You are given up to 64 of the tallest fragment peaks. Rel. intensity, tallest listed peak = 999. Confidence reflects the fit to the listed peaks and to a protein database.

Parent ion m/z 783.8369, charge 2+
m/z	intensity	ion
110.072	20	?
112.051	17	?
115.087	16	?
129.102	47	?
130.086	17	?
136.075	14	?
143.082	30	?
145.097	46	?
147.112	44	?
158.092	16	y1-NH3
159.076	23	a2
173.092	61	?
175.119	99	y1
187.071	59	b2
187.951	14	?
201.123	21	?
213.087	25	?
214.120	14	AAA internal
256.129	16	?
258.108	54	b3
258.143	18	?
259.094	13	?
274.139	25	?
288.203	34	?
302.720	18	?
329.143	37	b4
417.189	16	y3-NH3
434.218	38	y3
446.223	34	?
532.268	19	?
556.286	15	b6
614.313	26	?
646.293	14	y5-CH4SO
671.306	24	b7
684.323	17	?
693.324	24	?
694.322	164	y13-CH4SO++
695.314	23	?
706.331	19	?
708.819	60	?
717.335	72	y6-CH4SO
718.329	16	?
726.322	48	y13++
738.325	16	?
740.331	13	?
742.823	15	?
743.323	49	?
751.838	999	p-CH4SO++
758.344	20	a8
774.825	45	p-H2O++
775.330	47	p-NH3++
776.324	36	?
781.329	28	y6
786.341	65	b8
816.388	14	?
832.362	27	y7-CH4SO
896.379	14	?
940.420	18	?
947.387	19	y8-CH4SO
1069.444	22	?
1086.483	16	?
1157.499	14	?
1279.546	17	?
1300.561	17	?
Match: DAAAARDDAM[Oxidation]EC[Carbamidomethyl]VR
Estimated confidence: 99%
Elemental formula: C59H99N21O25S2
Monoisotopic mass: 1565.6562 Da
Mass error: +1.9 ppm
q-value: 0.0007
Organism: Caenorhabditis elegans
Neutral mass: 1565.659 Da

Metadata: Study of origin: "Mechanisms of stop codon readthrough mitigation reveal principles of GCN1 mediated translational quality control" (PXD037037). Species listed for the study: Caenorhabditis elegans and Homo sapiens. The sample was digested using trypsin. The mass spectrometer used was Q Exactive HF, with HCD as the fragmentation method.